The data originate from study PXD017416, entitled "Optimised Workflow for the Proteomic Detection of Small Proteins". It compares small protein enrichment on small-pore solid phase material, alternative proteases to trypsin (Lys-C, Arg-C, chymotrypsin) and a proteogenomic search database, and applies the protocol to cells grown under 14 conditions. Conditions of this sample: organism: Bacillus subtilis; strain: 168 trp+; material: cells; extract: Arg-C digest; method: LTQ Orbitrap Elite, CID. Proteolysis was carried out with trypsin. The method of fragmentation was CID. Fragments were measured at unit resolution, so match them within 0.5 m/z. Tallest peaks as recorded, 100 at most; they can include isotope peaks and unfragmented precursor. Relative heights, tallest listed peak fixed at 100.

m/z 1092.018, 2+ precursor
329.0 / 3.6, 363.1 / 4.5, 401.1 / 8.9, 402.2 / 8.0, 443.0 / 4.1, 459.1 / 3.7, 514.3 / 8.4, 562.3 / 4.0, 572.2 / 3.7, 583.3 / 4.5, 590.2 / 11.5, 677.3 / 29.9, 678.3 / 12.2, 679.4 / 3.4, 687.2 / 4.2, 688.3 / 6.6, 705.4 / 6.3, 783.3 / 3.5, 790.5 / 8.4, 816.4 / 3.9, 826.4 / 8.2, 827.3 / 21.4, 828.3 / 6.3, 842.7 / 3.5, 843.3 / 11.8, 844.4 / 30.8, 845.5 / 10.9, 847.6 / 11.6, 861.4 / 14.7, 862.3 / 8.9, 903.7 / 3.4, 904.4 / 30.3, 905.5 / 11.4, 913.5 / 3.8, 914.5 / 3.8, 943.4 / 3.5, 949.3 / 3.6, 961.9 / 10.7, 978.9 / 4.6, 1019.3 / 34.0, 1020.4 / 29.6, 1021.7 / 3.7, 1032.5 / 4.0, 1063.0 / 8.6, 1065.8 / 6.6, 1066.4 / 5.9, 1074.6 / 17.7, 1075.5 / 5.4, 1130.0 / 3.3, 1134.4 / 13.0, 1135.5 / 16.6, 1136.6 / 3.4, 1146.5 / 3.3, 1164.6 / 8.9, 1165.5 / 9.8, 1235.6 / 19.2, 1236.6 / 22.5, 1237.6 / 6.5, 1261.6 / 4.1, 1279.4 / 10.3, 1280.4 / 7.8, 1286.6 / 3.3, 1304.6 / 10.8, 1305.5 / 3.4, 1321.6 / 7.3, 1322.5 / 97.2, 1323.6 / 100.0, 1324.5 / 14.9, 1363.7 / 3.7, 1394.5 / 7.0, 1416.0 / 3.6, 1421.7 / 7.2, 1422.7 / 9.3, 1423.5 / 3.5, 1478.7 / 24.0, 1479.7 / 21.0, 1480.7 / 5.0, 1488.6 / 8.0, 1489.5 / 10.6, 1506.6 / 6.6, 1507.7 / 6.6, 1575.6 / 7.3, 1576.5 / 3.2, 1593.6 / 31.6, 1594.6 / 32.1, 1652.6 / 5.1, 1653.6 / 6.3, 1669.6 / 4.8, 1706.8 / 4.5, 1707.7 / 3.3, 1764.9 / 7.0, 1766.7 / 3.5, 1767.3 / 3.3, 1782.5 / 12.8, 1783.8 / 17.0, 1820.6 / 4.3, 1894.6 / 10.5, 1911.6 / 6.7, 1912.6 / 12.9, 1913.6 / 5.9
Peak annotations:
363.1 b3
401.1 y3
459.1 b4-H2O
514.3 y4
562.3 a5
572.2 b5-H2O
590.2 b5
677.3 y5
678.3 y5 isotope
687.2 b6-H2O
688.3 b6-NH3
790.5 y6
843.3 b8-H2O
844.4 b8-NH3
845.5 b8-NH3 isotope
847.6 y7
861.4 b8
862.3 b8 isotope
904.4 y8
905.5 y8 isotope
961.9 y18++
1019.3 y9
1032.5 b10-NH3
1134.4 y10
1146.5 b11-H2O
1164.6 b11
1235.6 y11
1261.6 b12-H2O
1279.4 b12
1280.4 b12 isotope
1304.6 y12-H2O
1322.5 y12
1323.6 y12 isotope
1421.7 y13
1478.7 y14
1479.7 y14 isotope
1488.6 b15-H2O
1489.5 b15-NH3
1506.6 b15
1507.7 b15 isotope
1593.6 y15
1594.6 y15 isotope
1652.6 b16-NH3
1653.6 b16-NH3 isotope
1669.6 b16
1706.8 y16
1707.7 y16 isotope
Matches:
* FNTNIN[+0.9840]GVSTDN[+0.9840]GGLYIEPR | 0.99
Molecular formula: C94H143N25O35 | Matched intensity: 65% | Cleavages seen: 16 of 19 | Precursor neutral mass: 2182.021 Da | Order not fixed by the main ion series: F1-N2, E18-R20